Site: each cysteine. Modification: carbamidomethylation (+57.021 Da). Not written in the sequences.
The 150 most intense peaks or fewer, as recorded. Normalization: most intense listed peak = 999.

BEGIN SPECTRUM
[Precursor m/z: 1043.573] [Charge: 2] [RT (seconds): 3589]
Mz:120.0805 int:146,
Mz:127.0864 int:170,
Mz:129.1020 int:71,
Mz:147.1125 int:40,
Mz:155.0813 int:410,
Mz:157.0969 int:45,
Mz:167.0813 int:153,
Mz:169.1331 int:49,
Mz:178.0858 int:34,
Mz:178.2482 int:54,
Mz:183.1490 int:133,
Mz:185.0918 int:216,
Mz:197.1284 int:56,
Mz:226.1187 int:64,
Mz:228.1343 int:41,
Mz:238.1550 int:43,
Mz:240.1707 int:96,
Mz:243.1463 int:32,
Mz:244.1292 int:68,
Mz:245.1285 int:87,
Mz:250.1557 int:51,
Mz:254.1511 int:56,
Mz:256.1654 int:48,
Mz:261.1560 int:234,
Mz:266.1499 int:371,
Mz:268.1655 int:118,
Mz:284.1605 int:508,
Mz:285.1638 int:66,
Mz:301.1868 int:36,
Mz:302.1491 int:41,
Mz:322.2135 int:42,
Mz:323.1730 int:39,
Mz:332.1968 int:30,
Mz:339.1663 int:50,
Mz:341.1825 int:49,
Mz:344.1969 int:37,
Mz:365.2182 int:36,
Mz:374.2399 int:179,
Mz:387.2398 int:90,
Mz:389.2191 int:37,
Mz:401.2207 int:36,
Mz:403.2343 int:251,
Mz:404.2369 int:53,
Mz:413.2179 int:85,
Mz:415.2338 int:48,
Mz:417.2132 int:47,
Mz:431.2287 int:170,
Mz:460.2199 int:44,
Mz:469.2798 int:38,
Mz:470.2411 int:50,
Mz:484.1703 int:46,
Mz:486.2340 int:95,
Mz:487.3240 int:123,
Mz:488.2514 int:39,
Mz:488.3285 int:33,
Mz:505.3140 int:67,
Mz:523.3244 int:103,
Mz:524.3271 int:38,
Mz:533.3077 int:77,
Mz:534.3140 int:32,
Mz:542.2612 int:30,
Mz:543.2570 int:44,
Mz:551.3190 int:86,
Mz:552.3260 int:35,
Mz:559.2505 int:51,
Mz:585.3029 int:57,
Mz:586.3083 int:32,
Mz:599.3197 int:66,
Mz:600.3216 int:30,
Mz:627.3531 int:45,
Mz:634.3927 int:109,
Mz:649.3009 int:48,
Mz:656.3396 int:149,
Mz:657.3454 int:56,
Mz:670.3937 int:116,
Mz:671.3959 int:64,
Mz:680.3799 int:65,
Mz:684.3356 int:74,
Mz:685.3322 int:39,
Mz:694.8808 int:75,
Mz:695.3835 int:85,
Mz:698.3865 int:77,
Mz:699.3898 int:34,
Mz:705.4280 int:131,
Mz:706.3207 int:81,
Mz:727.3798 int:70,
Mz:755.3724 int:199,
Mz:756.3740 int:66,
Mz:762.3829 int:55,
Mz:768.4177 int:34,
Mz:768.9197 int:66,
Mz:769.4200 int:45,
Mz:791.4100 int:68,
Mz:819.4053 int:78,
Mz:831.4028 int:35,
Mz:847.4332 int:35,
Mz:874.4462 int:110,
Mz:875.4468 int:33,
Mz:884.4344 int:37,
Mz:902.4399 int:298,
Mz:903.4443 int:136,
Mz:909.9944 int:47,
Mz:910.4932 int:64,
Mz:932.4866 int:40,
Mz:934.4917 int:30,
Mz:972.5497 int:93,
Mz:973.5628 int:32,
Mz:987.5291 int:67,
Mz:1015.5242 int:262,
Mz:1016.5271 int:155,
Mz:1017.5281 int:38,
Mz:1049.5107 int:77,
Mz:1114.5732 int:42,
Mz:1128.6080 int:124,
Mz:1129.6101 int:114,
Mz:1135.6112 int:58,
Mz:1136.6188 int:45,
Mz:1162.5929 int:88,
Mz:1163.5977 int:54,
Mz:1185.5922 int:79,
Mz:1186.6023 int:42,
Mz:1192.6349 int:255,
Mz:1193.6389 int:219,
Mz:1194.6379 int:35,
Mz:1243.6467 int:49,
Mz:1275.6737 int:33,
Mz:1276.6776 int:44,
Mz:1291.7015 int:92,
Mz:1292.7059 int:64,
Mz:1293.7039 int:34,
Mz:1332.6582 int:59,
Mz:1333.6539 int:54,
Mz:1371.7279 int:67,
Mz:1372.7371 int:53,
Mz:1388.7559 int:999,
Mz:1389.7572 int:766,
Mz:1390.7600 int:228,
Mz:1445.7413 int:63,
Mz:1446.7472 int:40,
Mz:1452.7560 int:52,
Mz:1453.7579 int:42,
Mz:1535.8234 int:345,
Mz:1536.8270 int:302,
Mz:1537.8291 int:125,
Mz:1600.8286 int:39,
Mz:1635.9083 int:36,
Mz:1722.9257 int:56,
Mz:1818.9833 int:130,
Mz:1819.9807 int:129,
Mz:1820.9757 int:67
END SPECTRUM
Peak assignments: immonium F (120.0805), a2 (127.0864), y1-H2O (129.1020), y1 (147.1125), b2 (155.0813), int. VG (157.0969), int. PS-H2O (167.0813), int. PV-CO (169.1331), int. PS (185.0918), int. PV (197.1284), int. IN (228.1343), a3 (240.1707), y2-H2O (243.1463), y2-NH3 (244.1292), int. FP (245.1285), b3-H2O (250.1557), int. PVG (254.1511), y2 (261.1560), int. PSV-H2O (266.1499), b3 (268.1655), int. PSV (284.1605), int. PSV M+1 (285.1638), int. IAF (332.1968), int. D[Dehydrated]GIA (339.1663), int. VFP (344.1969), b4 (365.2182), y3 (374.2399), int. GIAF (389.2191), int. FPVG (401.2207), int. PVGY (417.2132), int. PSVF (431.2287), y4 (487.3240), y4 M+1 (488.3285), a6 (523.3244), a6 M+1 (524.3271), b6-H2O (533.3077), b6-H2O M+1 (534.3140), b6 (551.3190), b6 M+1 (552.3260), int. PSVFPV (627.3531), y5 (634.3927), a7 (670.3937), a7 M+1 (671.3959), b7-H2O (680.3799), y13++ (694.8808), y13++ M+1 (695.3835), b7 (698.3865), b7 M+1 (699.3898), y6 (705.4280), y14++ (768.4177), y17++ (909.9944), y17++ M+1 (910.4932), y9 (972.5497), y10 (1135.6112), y10 M+1 (1136.6188), y11 (1192.6349), y11 M+1 (1193.6389), y11 M+2 (1194.6379), y12 (1291.7015), y12 M+1 (1292.7059), y12 M+2 (1293.7039), y13-NH3 (1371.7279), y13-NH3 M+1 (1372.7371), y13 (1388.7559), y13 M+1 (1389.7572), y13 M+2 (1390.7600), b15 (1452.7560), b15 M+1 (1453.7579), y14 (1535.8234), y14 M+1 (1536.8270), y14 M+2 (1537.8291), y17 (1818.9833), y17 M+1 (1819.9807), y17 M+2 (1820.9757)
Ranked matches: {"GPIPSVFPVGYD[Dehydrated]GIAFIINK": 0.85}
Intensity explained: 64%; Backbone bonds with an ion: 15 of 19; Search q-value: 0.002; Neutral mass: 2085.131 Da; Order taken from the database: G1-P2, S5-V6, D12-I14

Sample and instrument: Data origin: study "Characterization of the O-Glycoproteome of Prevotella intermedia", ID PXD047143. The specimen is from Prevotella intermedia ATCC 25611 = DSM 20706. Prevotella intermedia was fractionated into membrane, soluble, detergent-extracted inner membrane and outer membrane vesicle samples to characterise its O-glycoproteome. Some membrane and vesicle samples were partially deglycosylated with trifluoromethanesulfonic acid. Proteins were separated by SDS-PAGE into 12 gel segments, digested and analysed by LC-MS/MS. The protease here was trypsin. These spectra were measured on Orbitrap Fusion Lumos.